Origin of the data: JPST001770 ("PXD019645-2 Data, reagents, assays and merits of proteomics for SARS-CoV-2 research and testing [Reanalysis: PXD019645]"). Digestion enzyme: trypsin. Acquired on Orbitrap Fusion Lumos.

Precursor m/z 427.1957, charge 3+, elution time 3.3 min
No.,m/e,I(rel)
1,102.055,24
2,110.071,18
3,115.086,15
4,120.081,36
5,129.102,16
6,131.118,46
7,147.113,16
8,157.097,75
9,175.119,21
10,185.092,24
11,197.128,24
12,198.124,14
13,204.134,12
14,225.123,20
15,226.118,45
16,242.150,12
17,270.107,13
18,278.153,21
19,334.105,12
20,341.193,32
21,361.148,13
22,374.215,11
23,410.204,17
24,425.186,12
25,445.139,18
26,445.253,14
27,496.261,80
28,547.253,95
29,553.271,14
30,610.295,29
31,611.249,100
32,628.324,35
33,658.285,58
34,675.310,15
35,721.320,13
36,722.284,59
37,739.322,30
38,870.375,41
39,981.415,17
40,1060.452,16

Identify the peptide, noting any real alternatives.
{"SPPQMEGPDHGK": "very high, 99%"}

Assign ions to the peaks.
Imm-E	102.06
Imm-H	110.07
y1-H2O	129.10
y1	147.11
a2	157.10
b2	185.09
y2	204.13
GPD internal	270.11
y3	341.19
b4	410.20
y5	553.27
y6	610.30
y7-H2O	721.32
y8	870.38
y9-NH3	981.42

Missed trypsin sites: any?
Zero.

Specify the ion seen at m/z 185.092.
You are looking at b2 at m/z 185.092, which corresponds to the first 2 residues (SP), charge 1+.

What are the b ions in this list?
b2 and b4.

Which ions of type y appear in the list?
y1, y2, y3, y5, y6 and y8.